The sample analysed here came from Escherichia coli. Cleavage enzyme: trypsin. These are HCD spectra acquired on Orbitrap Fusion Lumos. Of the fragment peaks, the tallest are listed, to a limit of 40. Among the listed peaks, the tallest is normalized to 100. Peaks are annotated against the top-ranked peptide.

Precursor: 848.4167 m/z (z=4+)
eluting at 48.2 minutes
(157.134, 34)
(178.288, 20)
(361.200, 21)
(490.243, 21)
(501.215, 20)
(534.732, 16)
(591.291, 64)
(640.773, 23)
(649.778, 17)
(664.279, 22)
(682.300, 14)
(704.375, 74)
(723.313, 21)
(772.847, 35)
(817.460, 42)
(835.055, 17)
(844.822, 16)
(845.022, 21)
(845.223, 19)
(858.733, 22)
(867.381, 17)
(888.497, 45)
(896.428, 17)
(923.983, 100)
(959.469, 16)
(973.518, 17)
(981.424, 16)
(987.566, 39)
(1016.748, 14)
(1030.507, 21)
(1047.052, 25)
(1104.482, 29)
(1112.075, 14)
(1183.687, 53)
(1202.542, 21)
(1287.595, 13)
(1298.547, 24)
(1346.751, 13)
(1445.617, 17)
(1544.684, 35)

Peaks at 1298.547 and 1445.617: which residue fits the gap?
The residue matching the gap of 147.070 is phenylalanine (F), residue mass 147.068.

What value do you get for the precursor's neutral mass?
3389.638 Da, from (m/z − 1.00728) × 4.

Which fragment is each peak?
361.200 y2; 490.243 y3; 501.215 internal-PDC[Carbamidomethyl]K; 534.732 b10(2+); 591.291 y4; 640.773 b12-H2O(2+); 649.778 b12(2+); 664.279 internal-PDC[Carbamidomethyl]KY; 682.300 b6; 704.375 y5; 723.313 b13(2+); 772.847 b14(2+); 817.460 y6; 835.055 b22(3+); 858.733 b23(3+); 867.381 b8; 888.497 y7; 896.428 b24(3+); 923.983 y15(2+); 973.518 y16(2+); 981.424 b9; 987.566 y8; 1047.052 y17(2+); 1104.482 b19(2+); 1183.687 y10; 1202.542 b21(2+); 1287.595 b23(2+); 1298.547 b12; 1346.751 y11; 1445.617 b13; 1544.684 b14

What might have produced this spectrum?
#1 HVANMENANSTEFVPDC[Carbamidomethyl]KYPVVALITEWR	very strong

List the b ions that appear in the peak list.
b6, b8, b9, b10, b12, b13, b14, b19, b21, b22, b23 and b24.

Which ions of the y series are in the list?
y2, y3, y4, y5, y6, y7, y8, y10, y11, y15, y16 and y17.

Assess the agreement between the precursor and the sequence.
Error in ppm: +6.0 (calculated m/z 848.4116).